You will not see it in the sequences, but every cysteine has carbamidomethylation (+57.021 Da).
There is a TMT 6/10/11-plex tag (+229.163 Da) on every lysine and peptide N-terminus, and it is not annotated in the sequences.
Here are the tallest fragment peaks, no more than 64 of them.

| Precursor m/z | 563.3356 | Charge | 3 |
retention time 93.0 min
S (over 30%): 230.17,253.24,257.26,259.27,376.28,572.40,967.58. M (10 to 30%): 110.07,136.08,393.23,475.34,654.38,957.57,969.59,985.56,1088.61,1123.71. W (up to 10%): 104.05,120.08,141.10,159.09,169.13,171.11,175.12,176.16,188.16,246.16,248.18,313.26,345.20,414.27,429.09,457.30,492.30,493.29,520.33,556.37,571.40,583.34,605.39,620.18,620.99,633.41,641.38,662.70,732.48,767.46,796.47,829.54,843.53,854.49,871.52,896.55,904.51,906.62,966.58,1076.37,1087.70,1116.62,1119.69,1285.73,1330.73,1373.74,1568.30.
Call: DRVALSNMPVK
How sure: 99%
Modified residues: only the fixed ones | Formula: C68[13C]8H132N18[15N]2O20S | Error: -0.4 ppm | Matched intensity: 31% | Bond coverage: 7 of 10 | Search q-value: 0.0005 | Protein match: Aminopeptidase (MGAL_10B019629, A0A8B6D196) | Precursor neutral mass: 1686.985 Da
Peak labels: 572.40 y3, 230.17 whole tag, 376.28 y1, 985.56 b7, 475.34 y2, 654.38 b4-NH3, 957.57 a7, 583.34 b3-NH3, 767.46 b5-NH3, 104.05 M immonium, 904.51 y6, 854.49 b6-NH3, 871.52 b6, 843.53 a6, 345.20 b1, 493.29 b7^2

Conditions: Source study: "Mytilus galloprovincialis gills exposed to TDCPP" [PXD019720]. The sample analysed here came from Mytilus galloprovincialis. Proteolysis: trypsin. The peptides were measured on LTQ Orbitrap Elite.